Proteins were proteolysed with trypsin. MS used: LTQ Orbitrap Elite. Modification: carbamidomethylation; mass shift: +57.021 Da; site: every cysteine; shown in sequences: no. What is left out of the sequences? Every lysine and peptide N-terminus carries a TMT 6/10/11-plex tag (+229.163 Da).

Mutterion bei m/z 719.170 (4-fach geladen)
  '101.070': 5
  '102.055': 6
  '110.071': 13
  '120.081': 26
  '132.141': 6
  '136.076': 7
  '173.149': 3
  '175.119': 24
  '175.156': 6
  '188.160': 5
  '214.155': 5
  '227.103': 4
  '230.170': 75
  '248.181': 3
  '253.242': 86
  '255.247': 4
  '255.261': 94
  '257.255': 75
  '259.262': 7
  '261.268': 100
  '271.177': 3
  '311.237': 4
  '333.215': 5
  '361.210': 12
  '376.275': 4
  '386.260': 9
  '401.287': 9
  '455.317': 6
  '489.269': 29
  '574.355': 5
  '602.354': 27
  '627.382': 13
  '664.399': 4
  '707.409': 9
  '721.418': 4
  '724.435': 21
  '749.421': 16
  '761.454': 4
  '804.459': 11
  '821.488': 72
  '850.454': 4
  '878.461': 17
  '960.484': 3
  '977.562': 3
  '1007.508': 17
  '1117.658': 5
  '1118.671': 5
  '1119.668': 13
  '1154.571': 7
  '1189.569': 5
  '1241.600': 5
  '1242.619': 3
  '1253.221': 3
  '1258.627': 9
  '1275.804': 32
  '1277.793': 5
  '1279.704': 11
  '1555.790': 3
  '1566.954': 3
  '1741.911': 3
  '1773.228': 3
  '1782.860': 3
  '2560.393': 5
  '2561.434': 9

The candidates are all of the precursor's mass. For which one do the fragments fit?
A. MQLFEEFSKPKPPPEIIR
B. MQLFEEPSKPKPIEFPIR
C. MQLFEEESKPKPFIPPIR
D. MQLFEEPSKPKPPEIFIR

A, sequence MQLFEEFSKPKPPPEIIR.

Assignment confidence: confident, 99%
Ions assigned: {"tag ion": 230.170, "y7+": 821.488, "y9+": 1275.804, "b2+": 489.269, "b3+": 602.354, "F immonium": 120.081, "y1+": 175.119, "y6+": 724.435, "b5+": 878.461, "b6+": 1007.508, "b4+": 749.421, "y5+": 627.382, "b1+": 361.210, "y7-NH3+": 804.459, "y3+": 401.287, "y6-NH3+": 707.409, "b7+": 1154.571, "E immonium": 102.055, "a1+": 333.215, "b8+": 1241.600, "Q immonium": 101.070, "a3+": 574.355, "y2-NH3+": 271.177}